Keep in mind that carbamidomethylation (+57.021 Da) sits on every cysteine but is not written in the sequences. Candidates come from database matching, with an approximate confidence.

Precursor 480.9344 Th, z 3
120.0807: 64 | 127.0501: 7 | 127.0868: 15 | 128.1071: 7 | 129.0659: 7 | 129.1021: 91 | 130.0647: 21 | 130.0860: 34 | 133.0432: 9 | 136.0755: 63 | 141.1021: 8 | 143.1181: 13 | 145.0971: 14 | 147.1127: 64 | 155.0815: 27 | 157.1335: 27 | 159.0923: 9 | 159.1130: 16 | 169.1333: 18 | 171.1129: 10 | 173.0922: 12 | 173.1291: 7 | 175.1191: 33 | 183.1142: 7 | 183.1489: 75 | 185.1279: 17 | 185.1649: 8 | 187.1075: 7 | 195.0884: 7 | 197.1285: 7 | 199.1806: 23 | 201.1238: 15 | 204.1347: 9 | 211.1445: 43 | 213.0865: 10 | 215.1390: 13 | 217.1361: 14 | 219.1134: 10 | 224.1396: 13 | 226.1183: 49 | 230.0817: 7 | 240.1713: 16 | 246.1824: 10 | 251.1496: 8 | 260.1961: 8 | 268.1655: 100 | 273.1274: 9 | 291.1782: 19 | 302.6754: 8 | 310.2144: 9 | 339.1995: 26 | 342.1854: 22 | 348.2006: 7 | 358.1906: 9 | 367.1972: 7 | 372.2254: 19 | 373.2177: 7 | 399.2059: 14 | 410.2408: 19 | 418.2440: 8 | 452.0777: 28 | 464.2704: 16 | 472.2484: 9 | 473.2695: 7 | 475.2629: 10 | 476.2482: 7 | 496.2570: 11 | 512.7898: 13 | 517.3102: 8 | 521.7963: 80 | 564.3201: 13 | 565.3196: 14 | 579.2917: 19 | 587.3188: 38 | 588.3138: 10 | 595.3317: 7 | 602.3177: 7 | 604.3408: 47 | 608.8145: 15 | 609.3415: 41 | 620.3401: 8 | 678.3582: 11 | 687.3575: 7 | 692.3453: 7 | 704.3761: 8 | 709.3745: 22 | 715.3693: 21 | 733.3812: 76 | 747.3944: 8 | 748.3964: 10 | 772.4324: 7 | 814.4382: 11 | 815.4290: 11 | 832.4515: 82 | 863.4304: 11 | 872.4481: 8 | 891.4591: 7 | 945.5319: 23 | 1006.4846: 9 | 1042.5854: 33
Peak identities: y1+ +K at 147.1127, y3+ +RD at 418.2440, y4+ +V at 517.3102, y5+ +S at 604.3408, y5++ at 302.6754, y6+ +E at 733.3812, y6++ at 367.1972, y7+ +V at 832.4515, y8+ +I at 945.5319, y8++ at 473.2695, y9+ +P at 1042.5854, y9++ at 521.7963, y10++ +M at 587.3188, b2+ +T(-18.01)A at 155.0815, b3+ +L at 268.1655, b4+ +M at 399.2059, b5+ +P at 496.2570, b6+ +I at 609.3415, y1-H2O+ at 129.1021, y1-NH3+ at 130.0860, y6-H2O+ at 715.3693, y6-H2O++ at 358.1906, y7-H2O+ at 814.4382, y7-NH3+ at 815.4290, y8-H2O++ at 464.2704, y9-H2O++ at 512.7898, a2+ at 127.0868, a3+ at 240.1713, prec-NH3+++ at 475.2629, AL-CO internal at 157.1335, SV-CO internal at 159.1130, PI-CO internal at 183.1489, AL internal at 185.1279, SV internal at 187.1075, PI internal at 211.1445, PIV internal at 310.2144, LMP internal at 342.1854, ESVR internal at 472.2484
Suggested sequence: T(-18.01)ALMPIVESVRDK (prob. 0.85)
Chemical formula: C63H109N17O19S; Theoretical neutral mass: 1439.7806 Da; Explained intensity: 57%; Bond coverage: 10 of 12; From protein: Apolipoprotein A-I (LOC127362115, A0A8P4GDQ8); Organism: Dicentrarchus labrax; Precursor neutral mass: 1439.781 Da; Order not fixed by the main ion series: T1-A2, R11-D12

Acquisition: Taxon: Dicentrarchus labrax. Sample details: material: blood serum. Peptides were generated by digestion with trypsin. Which instrument? Orbitrap Exploris 480.